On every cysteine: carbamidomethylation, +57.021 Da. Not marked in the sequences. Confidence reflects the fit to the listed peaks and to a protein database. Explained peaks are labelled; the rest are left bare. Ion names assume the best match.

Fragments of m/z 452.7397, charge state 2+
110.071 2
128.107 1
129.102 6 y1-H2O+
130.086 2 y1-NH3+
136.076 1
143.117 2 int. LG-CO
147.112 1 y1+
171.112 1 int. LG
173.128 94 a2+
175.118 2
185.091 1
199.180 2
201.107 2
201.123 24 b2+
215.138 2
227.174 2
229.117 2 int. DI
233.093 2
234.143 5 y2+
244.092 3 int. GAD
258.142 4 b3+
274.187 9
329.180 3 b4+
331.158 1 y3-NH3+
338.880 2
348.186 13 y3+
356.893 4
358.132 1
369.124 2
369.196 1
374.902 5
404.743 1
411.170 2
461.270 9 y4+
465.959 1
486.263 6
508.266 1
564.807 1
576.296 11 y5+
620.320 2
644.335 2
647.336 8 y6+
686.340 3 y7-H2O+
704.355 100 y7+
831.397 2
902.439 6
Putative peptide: SLGADINSK
Match confidence: firm
Mods: none; Calculated mass: 903.4662 Da; Error: -1.5 ppm; Bond coverage: 7 of 8; Source protein: Ankyrin repeat domain-containing protein 16 (ANKRD16, Q6P6B7); Location: 295-303; Protein's organism: Homo sapiens; Stretches of unproven order: S1-L2

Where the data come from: Derived from Homo sapiens. Fragmentation was carried out by HCD.